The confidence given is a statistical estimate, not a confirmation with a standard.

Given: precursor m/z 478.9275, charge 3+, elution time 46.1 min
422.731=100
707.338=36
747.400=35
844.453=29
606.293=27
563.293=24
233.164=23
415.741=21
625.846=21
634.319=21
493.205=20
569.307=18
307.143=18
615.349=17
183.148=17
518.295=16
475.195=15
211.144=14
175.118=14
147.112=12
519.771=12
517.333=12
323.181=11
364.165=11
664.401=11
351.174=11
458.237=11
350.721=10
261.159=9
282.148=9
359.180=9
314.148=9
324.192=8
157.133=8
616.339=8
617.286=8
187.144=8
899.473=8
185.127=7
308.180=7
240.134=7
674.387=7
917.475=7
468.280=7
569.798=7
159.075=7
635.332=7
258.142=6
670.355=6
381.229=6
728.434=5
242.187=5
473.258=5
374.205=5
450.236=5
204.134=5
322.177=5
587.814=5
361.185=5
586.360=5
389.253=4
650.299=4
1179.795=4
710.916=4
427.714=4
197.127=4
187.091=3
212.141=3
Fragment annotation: y1 +K (147.112), y2 +C[+57.0215] (307.143), y3 +E[+57.0215] (493.205), y4 +L (606.293), y5 +T (707.338), y7 +PL (917.475), y9^2 +KE (587.814), b2 +FL (261.159), b3 +K (389.253), b4 +E (518.295), b5 +P (615.349), b5^2 (308.180), b6 +L (728.434), y3-H2O (475.195), y7-H2O (899.473), y7-H2O^2 (450.236), a2 (233.164), int(LKEP) (468.280)
Likeliest peptide: FLKEPLTLE[+57.0215]C[+57.0215]K
How sure: likely, 75%
Precursor neutral mass: 1433.761 Da

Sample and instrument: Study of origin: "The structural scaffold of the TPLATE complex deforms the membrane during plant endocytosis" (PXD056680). The material is from Arabidopsis thaliana. Protease: trypsin.